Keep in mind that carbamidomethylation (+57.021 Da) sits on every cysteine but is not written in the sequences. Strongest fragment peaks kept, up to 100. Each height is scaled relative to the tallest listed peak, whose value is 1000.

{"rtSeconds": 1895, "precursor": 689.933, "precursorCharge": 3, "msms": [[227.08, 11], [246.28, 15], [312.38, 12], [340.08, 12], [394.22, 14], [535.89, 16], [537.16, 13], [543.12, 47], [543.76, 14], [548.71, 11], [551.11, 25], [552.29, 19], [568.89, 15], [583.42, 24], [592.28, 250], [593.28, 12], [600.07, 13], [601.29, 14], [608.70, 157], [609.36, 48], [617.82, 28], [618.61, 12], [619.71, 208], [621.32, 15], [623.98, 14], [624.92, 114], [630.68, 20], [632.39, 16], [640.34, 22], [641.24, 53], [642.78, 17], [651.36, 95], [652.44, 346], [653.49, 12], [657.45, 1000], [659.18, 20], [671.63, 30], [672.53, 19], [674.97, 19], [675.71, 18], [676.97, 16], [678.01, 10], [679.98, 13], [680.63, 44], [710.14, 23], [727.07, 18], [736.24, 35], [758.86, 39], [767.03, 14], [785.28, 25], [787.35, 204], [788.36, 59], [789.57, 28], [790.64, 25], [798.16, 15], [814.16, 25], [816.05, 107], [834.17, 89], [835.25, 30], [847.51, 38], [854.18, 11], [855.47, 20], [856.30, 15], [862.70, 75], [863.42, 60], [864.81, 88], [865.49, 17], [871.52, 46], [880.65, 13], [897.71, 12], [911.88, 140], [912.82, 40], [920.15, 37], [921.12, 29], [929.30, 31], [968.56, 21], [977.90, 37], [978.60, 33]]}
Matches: {"IPEPDS[Phospho]DEHT[Phospho]PAEDEVK": "99%"}
Modified residues: phosphorylation on S6 and phosphorylation on T10
Chemical formula: C80H124N20O40P2
Calculated mass: 2066.7759 Da
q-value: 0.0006
Protein: NKAP-like protein (Nkapl, Q5SZT7)
Protein's organism: Mus musculus
Observed mass: 2066.777 Da
Ion assignments:
b10-H3PO4++	592.28
y10++	617.82
y16+++	652.44
prec-H3PO4+++	657.45
b7-H3PO4	736.24
y12++	758.86
y7	787.35
y7 13C	788.36
y14-H3PO4++ or y13++	816.05
b7	834.17
b7 13C	835.25
b14++	847.51
b15-H3PO4++	862.70
y14++	864.81
b15++	911.88
y8	968.56
y16++	977.90

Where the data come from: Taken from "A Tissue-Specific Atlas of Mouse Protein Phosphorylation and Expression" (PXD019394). Source species: Mus musculus. The sample: run type: fraction series; material: testis; extract: phosphopeptides, SCX-IMAC enrichment; fraction: 7. Proteolytic enzyme: trypsin. Recorded with CID fragmentation (instrument: LTQ Orbitrap). Low-resolution MS/MS; allow 0.5 m/z on fragment masses.